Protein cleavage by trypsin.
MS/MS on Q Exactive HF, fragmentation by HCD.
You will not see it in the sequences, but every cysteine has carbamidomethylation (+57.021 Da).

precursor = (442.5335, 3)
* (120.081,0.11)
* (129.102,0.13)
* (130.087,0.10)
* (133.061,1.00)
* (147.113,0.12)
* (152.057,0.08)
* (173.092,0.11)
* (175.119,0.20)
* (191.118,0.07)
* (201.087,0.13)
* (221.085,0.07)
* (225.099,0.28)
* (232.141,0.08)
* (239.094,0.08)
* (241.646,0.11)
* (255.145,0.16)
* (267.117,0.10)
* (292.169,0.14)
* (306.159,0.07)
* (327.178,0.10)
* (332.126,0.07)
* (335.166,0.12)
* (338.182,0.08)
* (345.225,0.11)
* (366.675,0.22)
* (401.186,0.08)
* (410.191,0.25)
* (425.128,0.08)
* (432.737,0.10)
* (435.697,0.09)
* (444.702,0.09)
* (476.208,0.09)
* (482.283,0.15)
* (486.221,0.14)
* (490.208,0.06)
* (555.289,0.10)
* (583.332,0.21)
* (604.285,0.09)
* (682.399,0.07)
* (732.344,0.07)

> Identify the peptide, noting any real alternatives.
1) SHLEHQSCTIN: almost certain

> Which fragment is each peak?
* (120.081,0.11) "?"
* (129.102,0.13) "?"
* (130.087,0.10) "?"
* (133.061,1.00) "y1+"
* (147.113,0.12) "?"
* (152.057,0.08) "?"
* (173.092,0.11) "?"
* (175.119,0.20) "?"
* (191.118,0.07) "?"
* (201.087,0.13) "?"
* (221.085,0.07) "?"
* (225.099,0.28) "b2+"
* (232.141,0.08) "?"
* (239.094,0.08) "?"
* (241.646,0.11) "?"
* (255.145,0.16) "?"
* (267.117,0.10) "?"
* (292.169,0.14) "?"
* (306.159,0.07) "?"
* (327.178,0.10) "?"
* (332.126,0.07) "?"
* (335.166,0.12) "?"
* (338.182,0.08) "b3+"
* (345.225,0.11) "?"
* (366.675,0.22) "b6++"
* (401.186,0.08) "b7-H2O++"
* (410.191,0.25) "b7++"
* (425.128,0.08) "?"
* (432.737,0.10) "?"
* (435.697,0.09) "?"
* (444.702,0.09) "?"
* (476.208,0.09) "?"
* (482.283,0.15) "?"
* (486.221,0.14) "?"
* (490.208,0.06) "b8++"
* (555.289,0.10) "?"
* (583.332,0.21) "?"
* (604.285,0.09) "b5+"
* (682.399,0.07) "?"
* (732.344,0.07) "b6+"

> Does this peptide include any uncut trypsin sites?
No, none.

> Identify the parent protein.
Interleukin-1 receptor-associated kinase 3 (IRAK3, Q9Y616), residues 319 to 329.

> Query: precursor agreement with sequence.
Taking 442.5349 as the calculated m/z, the error equals -3.3 ppm.